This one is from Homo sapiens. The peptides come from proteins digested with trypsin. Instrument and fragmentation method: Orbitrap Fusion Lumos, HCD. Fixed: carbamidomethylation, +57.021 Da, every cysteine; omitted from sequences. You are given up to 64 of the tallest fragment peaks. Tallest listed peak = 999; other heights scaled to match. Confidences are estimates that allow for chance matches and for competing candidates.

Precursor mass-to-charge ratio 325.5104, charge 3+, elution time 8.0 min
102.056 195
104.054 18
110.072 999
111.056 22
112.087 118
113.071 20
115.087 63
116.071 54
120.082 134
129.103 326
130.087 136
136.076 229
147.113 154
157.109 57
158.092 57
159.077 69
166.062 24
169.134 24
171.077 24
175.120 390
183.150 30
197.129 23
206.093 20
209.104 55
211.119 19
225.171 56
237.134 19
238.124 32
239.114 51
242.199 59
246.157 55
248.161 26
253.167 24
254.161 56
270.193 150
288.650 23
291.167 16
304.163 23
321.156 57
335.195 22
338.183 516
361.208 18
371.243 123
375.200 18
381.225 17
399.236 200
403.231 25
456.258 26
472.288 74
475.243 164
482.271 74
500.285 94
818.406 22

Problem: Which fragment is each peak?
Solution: 175.120 y(1); 338.183 y(2); 475.243 y(3); 238.124 y(3)++; 288.650 y(4)++; 270.193 b(2); 399.236 b(3); 500.285 b(4); 157.109 y(1)-H2O; 158.092 y(1)-NH3; 321.156 y(2)-NH3; 253.167 b(2)-NH3; 381.225 b(3)-H2O; 482.271 b(4)-H2O; 242.199 a(2); 371.243 a(3); 472.288 a(4); 211.119 internal TH-CO; 239.114 internal TH; 102.056 immonium E; 110.072 immonium H; 112.087 immonium R-NH3; 136.076 immonium Y

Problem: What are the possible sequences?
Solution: RLETHYR (0.99)

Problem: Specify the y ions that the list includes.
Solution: y1, y2, y3 and y4.

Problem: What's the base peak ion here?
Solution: The ion at m/z 110.072 is immonium H, corresponding to the immonium ion of histidine.